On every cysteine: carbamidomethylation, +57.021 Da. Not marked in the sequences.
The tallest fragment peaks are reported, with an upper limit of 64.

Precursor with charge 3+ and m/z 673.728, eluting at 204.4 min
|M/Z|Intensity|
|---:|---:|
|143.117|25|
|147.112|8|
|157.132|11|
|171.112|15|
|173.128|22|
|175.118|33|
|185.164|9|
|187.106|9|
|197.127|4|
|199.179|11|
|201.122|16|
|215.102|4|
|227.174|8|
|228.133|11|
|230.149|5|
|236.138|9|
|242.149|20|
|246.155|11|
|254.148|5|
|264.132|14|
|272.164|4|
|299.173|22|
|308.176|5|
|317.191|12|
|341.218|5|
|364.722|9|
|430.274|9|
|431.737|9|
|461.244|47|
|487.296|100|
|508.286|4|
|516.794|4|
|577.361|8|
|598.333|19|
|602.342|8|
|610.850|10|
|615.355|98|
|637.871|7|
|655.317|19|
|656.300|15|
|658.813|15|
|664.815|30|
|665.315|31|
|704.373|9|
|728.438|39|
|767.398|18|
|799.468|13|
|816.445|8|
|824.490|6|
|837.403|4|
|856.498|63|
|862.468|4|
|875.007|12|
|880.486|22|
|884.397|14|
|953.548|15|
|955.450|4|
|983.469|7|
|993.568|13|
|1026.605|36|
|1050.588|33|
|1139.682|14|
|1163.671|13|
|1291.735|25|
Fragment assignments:
143.117  a2
171.112  b2
173.128  SL-CO internal
175.118  y1
199.179  II-CO internal
201.122  SL internal
227.174  II internal
228.133  GIG internal
242.149  IQ internal
246.155  y2
254.148  b3-H2O
317.191  y3
341.218  IGIG internal
364.722  y7 2+
430.274  y4
431.737  b9-H2O 2+
487.296  y5
516.794  b11-H2O 2+
598.333  y6-NH3
610.850  b13 2+
615.355  y6
728.438  y7
767.398  b8
799.468  y8
856.498  y9
862.468  b9-H2O
880.486  b9
953.548  y20 2+
993.568  b10
1026.605  y11
1050.588  b11
1139.682  y12
1163.671  b12
1291.735  b14
Possible sequences: {"LGTTSLGHIIGIGAIQGLAAR": 0.99}
PTMs: none
Cleavages seen: 15 of 20
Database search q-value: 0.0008
Neutral mass: 2018.162 Da
Termini: one end was not made by the enzyme

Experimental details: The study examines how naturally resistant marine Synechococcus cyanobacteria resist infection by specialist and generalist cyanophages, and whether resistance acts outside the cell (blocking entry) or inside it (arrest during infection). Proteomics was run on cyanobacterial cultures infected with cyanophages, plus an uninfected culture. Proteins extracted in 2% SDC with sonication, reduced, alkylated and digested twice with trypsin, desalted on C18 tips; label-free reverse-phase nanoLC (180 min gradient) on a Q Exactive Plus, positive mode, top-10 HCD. The sample: organism: Synechococcus; treatment: cyanophage infection. Peptides were generated by digestion with trypsin. Fragmentation was carried out by HCD.